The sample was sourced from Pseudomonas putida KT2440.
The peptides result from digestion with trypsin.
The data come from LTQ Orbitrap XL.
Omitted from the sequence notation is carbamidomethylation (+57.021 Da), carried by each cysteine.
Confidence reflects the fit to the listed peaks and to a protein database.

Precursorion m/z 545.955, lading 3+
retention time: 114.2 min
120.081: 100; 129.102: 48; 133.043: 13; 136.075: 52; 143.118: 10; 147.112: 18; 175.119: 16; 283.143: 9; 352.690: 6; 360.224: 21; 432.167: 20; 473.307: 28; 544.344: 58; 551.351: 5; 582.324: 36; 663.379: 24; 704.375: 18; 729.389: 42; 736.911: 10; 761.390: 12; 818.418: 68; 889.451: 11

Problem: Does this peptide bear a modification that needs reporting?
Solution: Negative.

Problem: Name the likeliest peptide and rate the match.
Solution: ETGKLAFAGGCALNVK - confident, 99%

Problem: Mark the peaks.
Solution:
120.081 → imm F
818.418 → y8
544.344 → y5
129.102 → y1-H2O
729.389 → b7-H2O
582.324 → b6-H2O
473.307 → y4
360.224 → y3
147.112 → y1
704.375 → y6
133.043 → imm C(cam)
761.390 → y7
889.451 → y9
352.690 → y6++